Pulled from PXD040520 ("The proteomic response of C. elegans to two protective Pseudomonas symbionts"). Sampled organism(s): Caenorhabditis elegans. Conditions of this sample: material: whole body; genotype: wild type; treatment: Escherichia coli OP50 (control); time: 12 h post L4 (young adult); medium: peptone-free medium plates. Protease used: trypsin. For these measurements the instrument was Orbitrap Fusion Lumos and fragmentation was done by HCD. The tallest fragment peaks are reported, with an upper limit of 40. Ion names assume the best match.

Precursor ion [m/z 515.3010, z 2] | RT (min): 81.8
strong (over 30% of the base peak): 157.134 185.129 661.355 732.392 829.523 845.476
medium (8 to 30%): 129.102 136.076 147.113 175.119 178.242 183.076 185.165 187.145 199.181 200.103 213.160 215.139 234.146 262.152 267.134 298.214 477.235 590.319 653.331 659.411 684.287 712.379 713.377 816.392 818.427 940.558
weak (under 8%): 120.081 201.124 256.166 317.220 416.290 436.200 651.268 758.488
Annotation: 147.113 y1, 234.146 y2, 477.235 y4, 590.319 y5, 661.355 y6, 732.392 y7, 845.476 y8, 185.129 b2, 298.214 b3, 129.102 y1-H2O, 940.558 y9-H2O, 157.134 a2, 256.166 internal LAA
Interpretation: ALLAALNESK - 0.99
Modified residues: none | Molecular formula: C45H80N12O15 | Calculated monoisotopic mass: 1028.5866 Da | Precursor error: +0.8 ppm | Explained intensity: 60% | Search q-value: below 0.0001 | Species: Caenorhabditis elegans | Observed mass: 1028.587 Da